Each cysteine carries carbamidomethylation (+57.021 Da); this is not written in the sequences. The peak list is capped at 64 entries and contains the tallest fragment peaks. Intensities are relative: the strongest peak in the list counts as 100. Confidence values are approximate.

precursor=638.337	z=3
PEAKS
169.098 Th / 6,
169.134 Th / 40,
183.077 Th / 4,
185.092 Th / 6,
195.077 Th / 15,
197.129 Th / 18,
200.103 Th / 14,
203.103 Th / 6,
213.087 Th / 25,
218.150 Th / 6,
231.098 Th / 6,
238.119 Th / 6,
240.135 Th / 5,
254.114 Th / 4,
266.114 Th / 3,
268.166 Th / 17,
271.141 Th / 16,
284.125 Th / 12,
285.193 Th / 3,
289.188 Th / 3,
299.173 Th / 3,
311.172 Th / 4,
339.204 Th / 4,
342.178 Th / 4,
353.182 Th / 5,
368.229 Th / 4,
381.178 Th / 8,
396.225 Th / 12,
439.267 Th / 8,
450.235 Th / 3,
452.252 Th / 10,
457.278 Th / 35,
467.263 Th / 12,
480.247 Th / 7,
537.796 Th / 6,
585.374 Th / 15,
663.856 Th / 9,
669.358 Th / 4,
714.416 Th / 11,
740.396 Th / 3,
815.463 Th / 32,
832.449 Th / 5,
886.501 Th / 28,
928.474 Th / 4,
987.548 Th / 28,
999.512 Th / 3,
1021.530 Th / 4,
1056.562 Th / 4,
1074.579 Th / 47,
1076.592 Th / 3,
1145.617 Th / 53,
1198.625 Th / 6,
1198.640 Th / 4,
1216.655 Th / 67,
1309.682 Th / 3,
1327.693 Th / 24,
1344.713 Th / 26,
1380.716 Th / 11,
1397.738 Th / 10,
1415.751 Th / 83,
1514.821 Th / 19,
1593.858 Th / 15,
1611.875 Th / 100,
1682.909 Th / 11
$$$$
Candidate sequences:
- ETAPVAQAASTATEKPAAAK - secure, 99%
PTMs: none
Molecular formula: C81H137N23O30
Theoretical neutral mass: 1911.9902 Da
Share of listed intensity explained: 88%
Protein: Histone H1.1 (H1-1, P43275)
Location: 3-22
Order taken from the database: E1-T2, P16-A17, A19-K20
Peak annotations: [(218.150, "y2"), (289.188, "y3"), (457.278, "y5"), (585.374, "y6"), (714.416, "y7"), (815.463, "y8"), (886.501, "y9"), (987.548, "y10"), (1074.579, "y11"), (537.796, "y11++"), (1145.617, "y12"), (1216.655, "y13"), (1344.713, "y14"), (1415.751, "y15"), (1514.821, "y16"), (1611.875, "y17"), (1682.909, "y18"), (231.098, "b2"), (1056.562, "y11-H2O"), (1198.640, "y13-H2O"), (1327.693, "y14-NH3"), (663.856, "y14-H2O++"), (1397.738, "y15-H2O"), (1593.858, "y17-H2O"), (213.087, "b2-H2O"), (284.125, "b3-H2O"), (381.178, "b4-H2O"), (480.247, "b5-H2O"), (203.103, "a2"), (169.098, "internal-AP"), (169.134, "internal-PV-CO"), (197.129, "internal-PV"), (200.103, "internal-AQ"), (240.135, "internal-PAA"), (268.166, "internal-APV"), (271.141, "internal-AQA"), (299.173, "internal-VAQ"), (311.172, "internal-PAAA"), (339.204, "internal-APVA"), (342.178, "internal-AQAA"), (368.229, "internal-KPAA"), (396.225, "internal-PVAQ"), (467.263, "internal-PVAQA")]

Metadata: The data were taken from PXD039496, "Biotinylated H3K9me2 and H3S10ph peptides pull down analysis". Origin (species): Mus musculus. The sample: strain: EGFP-SSC cell line; material: spermatogonial stem cell lysate; treatment: H3K9me2 peptide bait; time: 48 h differentiation co-culture; extract: biotin-streptavidin peptide pull-down, on-bead digest. Proteolysis was carried out with trypsin. The data come from Orbitrap Fusion Lumos. Fragment peaks have been charge-reduced to 1+ wherever their charge could be determined.